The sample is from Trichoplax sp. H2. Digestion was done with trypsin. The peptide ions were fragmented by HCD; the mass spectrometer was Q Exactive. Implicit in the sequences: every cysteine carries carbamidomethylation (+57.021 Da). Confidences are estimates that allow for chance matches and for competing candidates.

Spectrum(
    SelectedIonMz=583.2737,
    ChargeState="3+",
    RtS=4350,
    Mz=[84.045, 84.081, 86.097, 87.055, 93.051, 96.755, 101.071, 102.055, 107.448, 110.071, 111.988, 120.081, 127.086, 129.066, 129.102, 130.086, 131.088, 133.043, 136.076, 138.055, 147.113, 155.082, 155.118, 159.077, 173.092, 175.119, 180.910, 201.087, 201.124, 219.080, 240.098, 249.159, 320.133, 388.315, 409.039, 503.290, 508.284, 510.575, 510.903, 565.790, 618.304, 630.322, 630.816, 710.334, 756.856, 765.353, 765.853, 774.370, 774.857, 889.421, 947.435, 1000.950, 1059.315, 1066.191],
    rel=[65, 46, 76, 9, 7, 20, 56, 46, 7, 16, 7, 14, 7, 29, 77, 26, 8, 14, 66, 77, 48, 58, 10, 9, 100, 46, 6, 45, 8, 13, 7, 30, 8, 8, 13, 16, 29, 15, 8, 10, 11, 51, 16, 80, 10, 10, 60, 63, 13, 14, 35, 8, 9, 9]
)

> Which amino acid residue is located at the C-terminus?
Arginine, R.

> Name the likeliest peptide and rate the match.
{"AEQCEDQLRDTVQR": "near certain, 99%"}

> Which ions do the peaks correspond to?
173.09 a2, 710.33 y11 2+, 86.10 L/I immonium, 84.05 E-H2O immonium, 774.37 y12 2+, 765.85 y12-NH3 2+, 101.07 Q immonium, 630.32 y10 2+, 102.06 E immonium, 175.12 y1, 201.09 b2, 508.28 y8 2+, 503.29 y4, 133.04 C(cam) immonium, 565.79 y9 2+, 765.35 y12-H2O 2+

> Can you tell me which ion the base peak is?
Peak at m/z 173.092, assigned a2: the first 2 residues (AE), charge 1+, minus CO.

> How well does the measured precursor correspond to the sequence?
The mass error is +2.1 ppm, as the calculated m/z is 583.2724.

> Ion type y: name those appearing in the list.
y1, y4, y8, y9, y10, y11 and y12.